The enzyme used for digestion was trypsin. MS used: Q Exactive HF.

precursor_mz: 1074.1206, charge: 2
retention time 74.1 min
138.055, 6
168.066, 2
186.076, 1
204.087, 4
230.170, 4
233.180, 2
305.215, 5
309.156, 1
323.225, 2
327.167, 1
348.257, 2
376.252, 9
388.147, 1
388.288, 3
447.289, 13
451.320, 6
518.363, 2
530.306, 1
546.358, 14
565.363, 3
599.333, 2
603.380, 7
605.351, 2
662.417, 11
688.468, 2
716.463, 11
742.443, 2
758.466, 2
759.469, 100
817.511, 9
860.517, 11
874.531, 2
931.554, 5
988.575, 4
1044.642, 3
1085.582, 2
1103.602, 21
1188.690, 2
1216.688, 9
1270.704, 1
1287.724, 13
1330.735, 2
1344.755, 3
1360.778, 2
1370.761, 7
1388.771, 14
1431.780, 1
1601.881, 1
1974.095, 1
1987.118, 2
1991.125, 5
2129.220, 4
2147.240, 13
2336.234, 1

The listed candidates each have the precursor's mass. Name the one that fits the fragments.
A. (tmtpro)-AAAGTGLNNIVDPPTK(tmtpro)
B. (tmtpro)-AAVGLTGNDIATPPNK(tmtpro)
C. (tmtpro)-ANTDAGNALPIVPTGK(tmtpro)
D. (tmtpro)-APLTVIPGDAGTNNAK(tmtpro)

Choice B ((tmtpro)-AAVGLTGNDIATPPNK(tmtpro)). The number of matched b and y ions is 3 for A, 22 for B, 2 for C and 2 for D.

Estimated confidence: 99%
Fragment annotation:
| m/z | ion |
|---|---|
| 759.47 | y4 |
| 1103.60 | b9 |
| 1388.77 | b12 |
| 546.36 | b3 |
| 447.29 | b2 |
| 2147.24 | parent |
| 1287.72 | b11 |
| 716.46 | b5 |
| 662.42 | y3 |
| 860.52 | y5 |
| 376.25 | b1 |
| 1216.69 | b10 |
| 817.51 | b6 |
| 603.38 | b4 |
| 1370.76 | b12-H2O |
| 451.32 | y1 |
| 305.22 | whole tag |
| 931.55 | y6 |
| 988.58 | b8 |
| 565.36 | y2 |
| 1044.64 | y7 |
| 688.47 | a5 |
| 742.44 | y4-NH3 |
| 348.26 | a1 |
| 518.36 | a3 |
| 874.53 | b7 |
| 1360.78 | a12 |
| 1188.69 | a10 |
| 1330.74 | y10 |
| 1085.58 | b9-H2O |
| 1601.88 | y13 |
| 388.15 | int(TGND) |
| 1431.78 | y11 |
| 309.16 | int(PPN) |
| 1270.70 | b11-NH3 |